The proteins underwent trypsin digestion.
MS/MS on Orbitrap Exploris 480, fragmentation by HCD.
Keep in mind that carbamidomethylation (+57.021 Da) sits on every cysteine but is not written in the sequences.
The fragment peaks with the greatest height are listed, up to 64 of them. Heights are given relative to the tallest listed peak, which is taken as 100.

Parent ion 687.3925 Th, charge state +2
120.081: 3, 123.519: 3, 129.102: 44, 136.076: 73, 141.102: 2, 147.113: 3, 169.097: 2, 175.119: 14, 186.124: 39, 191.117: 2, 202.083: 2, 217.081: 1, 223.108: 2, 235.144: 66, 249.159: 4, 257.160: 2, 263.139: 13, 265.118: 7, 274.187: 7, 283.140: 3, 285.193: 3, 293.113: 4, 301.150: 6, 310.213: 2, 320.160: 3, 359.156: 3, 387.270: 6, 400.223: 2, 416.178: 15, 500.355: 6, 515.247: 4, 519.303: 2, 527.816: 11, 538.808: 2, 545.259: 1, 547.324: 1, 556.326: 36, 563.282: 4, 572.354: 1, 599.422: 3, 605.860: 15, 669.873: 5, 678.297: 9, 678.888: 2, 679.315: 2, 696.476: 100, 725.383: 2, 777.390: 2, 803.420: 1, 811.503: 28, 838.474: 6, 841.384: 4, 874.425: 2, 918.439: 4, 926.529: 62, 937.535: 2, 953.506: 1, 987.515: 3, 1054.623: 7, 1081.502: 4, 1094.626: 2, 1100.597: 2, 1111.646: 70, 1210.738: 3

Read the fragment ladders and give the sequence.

Precursor: m/z 687.3925; charge: 2+; neutral mass: 1372.770 Da.

The y ions, taken from the C-terminus, build up from water plus a proton (19.018):
y1 175.119: +156.101 = R
y2 274.187: +99.068 = V
y3 387.270: +113.083 = L/I
y4 500.355: +113.085 = L/I
y5 599.422: +99.067 = V
y6 696.476: +97.054 = P
y7 811.503: +115.027 = D
y8 926.529: +115.026 = D
y9 1054.623: +128.094 = K
y10 1111.646: +57.023 = G
Delta mass, final y ion to intact peptide (MH+): 262.13 = maybe V + Y; order not shown

The b ladder begins at 1.007 (a proton) and is read from the N-terminus:
b2 263.139: +262.132 = maybe V + Y; order not shown
b3 320.160: +57.021 = G
b5 563.282: +243.122 = maybe D + K, or R + S; order not shown
b? 874.425: +311.143 = unidentified residues
b? 987.515: +113.090 = L/I
b? 1100.597: +113.082 = L/I
MH+ minus water minus the last b ion: 255.17 = maybe R + V; order not shown

Putting the steps together: (262.132 Da)GKDDPVLLVR. This is not a full sequence. Any L could be I.

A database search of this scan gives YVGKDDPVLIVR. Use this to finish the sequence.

The gap of 262.132 is YV, calculated 262.132.
Whole peptide: calculated 1372.771 Da, measured 1372.770.

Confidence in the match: 99%
Peak annotations:
* 136.076 = immonium Y
* 175.119 = y1
* 186.124 = internal GK
* 235.144 = a2
* 257.160 = y2-17
* 263.139 = b2
* 274.187 = y2
* 285.193 = internal VGK
* 301.150 = internal GKD
* 310.213 = internal PVL
* 320.160 = b3
* 359.156 = internal KDD
* 387.270 = y3
* 416.178 = internal GKDD
* 500.355 = y4
* 519.303 = y9-17^2
* 527.816 = y9^2
* 547.324 = y10-18^2
* 556.326 = y10^2
* 563.282 = b5
* 599.422 = y5
* 605.860 = y11^2
* 696.476 = y6
* 811.503 = y7
* 874.425 = b8
* 926.529 = y8
* 987.515 = b9
* 1054.623 = y9
* 1094.626 = y10-17
* 1100.597 = b10
* 1111.646 = y10